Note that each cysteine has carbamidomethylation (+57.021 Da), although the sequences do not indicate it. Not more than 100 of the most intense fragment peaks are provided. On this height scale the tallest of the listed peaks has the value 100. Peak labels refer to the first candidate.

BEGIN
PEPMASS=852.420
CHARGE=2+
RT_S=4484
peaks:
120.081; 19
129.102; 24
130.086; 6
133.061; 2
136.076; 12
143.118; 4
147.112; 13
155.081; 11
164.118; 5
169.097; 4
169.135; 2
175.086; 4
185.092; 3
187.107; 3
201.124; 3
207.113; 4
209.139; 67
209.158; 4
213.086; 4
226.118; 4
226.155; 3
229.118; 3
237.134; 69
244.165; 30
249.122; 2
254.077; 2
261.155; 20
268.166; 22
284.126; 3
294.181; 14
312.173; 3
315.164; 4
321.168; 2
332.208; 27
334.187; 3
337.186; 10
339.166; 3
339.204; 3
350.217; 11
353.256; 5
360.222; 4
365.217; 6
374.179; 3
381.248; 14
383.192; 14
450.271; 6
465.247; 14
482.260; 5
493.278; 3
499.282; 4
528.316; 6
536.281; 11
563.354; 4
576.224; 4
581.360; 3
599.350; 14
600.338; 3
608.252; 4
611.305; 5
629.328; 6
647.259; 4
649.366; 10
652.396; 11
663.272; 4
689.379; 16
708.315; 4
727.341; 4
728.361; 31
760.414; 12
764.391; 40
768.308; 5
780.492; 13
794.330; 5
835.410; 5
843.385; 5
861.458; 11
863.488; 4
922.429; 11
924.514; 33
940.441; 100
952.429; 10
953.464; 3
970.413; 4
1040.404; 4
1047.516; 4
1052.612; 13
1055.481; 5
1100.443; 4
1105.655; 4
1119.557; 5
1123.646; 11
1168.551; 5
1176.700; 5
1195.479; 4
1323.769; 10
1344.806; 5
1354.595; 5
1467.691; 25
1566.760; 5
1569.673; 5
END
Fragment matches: 147.112 [y1], 294.181 [y2], 365.217 [y3], 728.361 [y6], 843.385 [y7], 940.441 [y8], 1055.481 [y9], 1168.551 [y10], 1354.595 [y12], 1467.691 [y13], 1566.760 [y14], 237.134 [b2], 350.217 [b3], 465.247 [b4], 536.281 [b5], 649.366 [b6], 764.391 [b7], 861.458 [b8], 1047.516 [b10], 129.102 [y1-H2O], 130.086 [y1-NH3], 922.429 [y8-H2O], 332.208 [b3-H2O], 209.139 [a2], 185.092 [DP-CO internal], 201.124 [LD-CO internal], 213.086 [DP internal], 229.118 [LD internal], 284.126 [PN[Deamidated]A internal], 120.081 [Imm-F], 136.076 [Imm-Y]
Top candidate: HVLDALDPN[Deamidated]AYEAFK - very strong, 99%
PTMs: deamidation on N9; Chemical formula: C78H114N18O25; Matched intensity: 55%; From protein: DNA ligase 3 (LIG3, P49916); Protein's organism: Homo sapiens; Order not fixed by the main ion series: Y11-E12

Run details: The specimen is from Homo sapiens. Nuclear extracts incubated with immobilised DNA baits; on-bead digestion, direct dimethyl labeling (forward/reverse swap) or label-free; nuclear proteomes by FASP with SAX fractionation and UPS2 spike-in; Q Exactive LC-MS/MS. Sample details: method: label-free. Cleavage enzyme: trypsin. MS/MS fragmentation: HCD.